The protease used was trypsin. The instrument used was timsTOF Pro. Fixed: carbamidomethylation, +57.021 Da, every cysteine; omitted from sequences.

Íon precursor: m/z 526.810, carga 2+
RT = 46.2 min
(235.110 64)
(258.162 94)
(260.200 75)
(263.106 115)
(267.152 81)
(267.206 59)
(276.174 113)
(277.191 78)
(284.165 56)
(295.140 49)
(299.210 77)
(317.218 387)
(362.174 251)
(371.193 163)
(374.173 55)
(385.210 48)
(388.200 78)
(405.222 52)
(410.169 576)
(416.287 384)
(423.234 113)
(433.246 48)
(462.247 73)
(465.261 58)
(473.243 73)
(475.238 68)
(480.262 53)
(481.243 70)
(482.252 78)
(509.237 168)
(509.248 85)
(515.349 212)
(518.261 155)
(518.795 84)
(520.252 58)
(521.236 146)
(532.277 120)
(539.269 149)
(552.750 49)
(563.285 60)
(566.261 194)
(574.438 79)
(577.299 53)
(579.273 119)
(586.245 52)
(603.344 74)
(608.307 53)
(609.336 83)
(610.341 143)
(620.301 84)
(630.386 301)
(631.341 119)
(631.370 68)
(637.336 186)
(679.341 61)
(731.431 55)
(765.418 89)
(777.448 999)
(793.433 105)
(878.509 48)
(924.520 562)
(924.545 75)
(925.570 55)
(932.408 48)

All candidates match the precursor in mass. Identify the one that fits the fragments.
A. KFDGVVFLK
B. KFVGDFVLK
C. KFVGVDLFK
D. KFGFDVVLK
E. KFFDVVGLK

The peptide is KFFDVVGLK (E). Matching the b and y ions to the spectrum gives 5 for A, 5 for B, 3 for C, 6 for D and 11 for E.

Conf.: near certain, 99%
Peaks accounted for:
777.45  y7+
410.17  internal FFD
924.52  y8+
317.22  y3+
416.29  y4+
630.39  y6+
362.17  internal FDV
515.35  y5+
637.34  b5+
509.24  internal FFDV
371.19  internal DVVG
521.24  b4-NH3+
276.17  b2+
423.23  b3+
793.43  b7+
258.16  b2-H2O+
620.30  b5-NH3+
609.34  a5+
299.21  y3-H2O+
260.20  y2+
520.25  b4-H2O+
405.22  b3-H2O+